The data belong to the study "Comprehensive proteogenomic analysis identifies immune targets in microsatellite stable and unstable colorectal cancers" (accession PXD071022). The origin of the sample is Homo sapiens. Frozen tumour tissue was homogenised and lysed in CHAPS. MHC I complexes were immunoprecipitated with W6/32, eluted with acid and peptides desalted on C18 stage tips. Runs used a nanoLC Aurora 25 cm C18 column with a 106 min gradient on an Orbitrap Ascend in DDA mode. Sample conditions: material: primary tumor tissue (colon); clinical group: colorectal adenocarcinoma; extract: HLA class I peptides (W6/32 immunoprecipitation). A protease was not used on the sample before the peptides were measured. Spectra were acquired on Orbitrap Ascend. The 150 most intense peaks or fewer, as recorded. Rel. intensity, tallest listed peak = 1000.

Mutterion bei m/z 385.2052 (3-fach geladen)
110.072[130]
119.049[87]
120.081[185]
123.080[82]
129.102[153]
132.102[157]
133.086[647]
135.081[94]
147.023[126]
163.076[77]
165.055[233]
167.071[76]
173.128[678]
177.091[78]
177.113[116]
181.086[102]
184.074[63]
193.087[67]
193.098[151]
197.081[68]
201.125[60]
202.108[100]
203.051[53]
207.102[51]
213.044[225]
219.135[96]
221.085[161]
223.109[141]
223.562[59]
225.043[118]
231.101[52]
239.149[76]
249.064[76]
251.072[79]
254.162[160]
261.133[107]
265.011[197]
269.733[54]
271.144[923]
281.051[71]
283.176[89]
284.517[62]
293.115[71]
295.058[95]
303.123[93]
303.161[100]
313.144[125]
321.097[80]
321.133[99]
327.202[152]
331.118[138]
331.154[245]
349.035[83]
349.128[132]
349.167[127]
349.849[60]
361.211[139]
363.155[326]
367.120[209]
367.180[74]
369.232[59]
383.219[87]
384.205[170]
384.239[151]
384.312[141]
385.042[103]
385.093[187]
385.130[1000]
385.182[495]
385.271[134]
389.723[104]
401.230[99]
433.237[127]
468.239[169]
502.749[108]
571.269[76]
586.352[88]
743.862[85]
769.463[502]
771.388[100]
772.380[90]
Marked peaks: 120.081 [Imm-F] | 132.102 [y1] | 201.125 [y2-H2O] | 219.135 [y2] | 254.162 [b2] | 383.219 [b3-H2O] | 401.230 [b3] | 468.239 [b8++] | 502.749 [b9-H2O++] | 586.352 [b5]
Rank 1: RPFKGYEGSL [fairly confident]
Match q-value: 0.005; Neutral mass: 1152.594 Da; Order not fixed by the main ion series: R1-P2, K4-G5, Y6-G8